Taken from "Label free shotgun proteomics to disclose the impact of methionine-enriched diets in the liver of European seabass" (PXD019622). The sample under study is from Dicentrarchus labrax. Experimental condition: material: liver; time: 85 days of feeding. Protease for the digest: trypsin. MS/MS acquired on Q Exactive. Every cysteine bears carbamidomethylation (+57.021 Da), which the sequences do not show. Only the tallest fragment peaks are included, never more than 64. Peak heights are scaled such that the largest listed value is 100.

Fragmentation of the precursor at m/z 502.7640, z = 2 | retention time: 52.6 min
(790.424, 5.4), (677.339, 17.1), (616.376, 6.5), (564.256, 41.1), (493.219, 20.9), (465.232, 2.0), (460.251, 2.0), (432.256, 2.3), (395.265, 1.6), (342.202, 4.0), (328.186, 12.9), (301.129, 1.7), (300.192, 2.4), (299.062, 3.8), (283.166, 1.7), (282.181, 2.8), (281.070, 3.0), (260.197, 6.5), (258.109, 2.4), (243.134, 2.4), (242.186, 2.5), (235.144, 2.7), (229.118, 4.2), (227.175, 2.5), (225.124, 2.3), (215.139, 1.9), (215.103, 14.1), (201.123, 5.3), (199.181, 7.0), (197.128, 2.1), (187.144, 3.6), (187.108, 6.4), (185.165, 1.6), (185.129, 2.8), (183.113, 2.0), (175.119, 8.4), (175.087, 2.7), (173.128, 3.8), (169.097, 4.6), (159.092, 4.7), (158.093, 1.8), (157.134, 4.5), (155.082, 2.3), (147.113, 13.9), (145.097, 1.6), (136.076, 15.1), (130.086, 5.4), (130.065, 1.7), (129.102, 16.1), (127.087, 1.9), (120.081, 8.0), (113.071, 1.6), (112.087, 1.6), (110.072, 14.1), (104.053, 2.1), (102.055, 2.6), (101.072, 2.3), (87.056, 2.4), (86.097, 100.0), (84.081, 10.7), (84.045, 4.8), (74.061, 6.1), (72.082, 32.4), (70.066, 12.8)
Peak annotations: 72.082 [V immonium], 74.061 [T immonium], 86.097 [L/I immonium], 112.087 [R-17 immonium], 157.134 [internal-LA-28], 158.093 [y1-17], 175.119 [y1], 185.129 [internal-LA], 187.108 [a2], 199.181 [internal-LL-28], 201.123 [internal-DL-28], 215.103 [b2], 227.175 [internal-LL], 229.118 [internal-DL], 300.192 [a3], 328.186 [b3], 342.202 [internal-DLL], 493.219 [y4], 564.256 [y5], 677.339 [y6], 790.424 [y7]
Assignment: VDLLAGCTR
Reliability: 99%
Modified residues: only the fixed ones | Precursor error: +1.4 ppm | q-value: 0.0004 | Taxon: Dicentrarchus labrax